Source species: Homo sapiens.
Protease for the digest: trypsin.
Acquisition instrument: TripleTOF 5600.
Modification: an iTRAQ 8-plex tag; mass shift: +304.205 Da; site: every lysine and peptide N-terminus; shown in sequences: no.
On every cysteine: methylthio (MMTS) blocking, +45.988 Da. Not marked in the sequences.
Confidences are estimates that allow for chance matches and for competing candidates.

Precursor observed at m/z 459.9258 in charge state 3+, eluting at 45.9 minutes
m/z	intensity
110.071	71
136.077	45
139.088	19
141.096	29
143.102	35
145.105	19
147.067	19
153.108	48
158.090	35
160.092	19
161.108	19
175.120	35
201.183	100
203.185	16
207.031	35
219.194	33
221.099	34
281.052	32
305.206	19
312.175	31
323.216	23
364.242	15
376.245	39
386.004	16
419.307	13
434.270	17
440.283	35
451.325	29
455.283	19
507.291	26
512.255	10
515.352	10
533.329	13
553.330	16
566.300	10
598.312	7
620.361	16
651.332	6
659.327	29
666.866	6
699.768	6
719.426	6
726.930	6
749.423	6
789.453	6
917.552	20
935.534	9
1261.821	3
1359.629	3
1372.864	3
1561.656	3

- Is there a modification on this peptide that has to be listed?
  No, none.

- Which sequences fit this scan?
  1. AMLVFAEHR	99%

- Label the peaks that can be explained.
  * 175.120 = y1
* 312.175 = y2
* 512.255 = y4
* 659.327 = y5
* 376.245 = b1
* 507.291 = b2
* 158.090 = y1-NH3
* 110.071 = Imm-H

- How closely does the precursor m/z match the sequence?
  Theoretical m/z 459.9253; mass error +1.0 ppm.

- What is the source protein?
  Lysosomal Pro-X carboxypeptidase (PRCP, P42785), residues 115 to 123.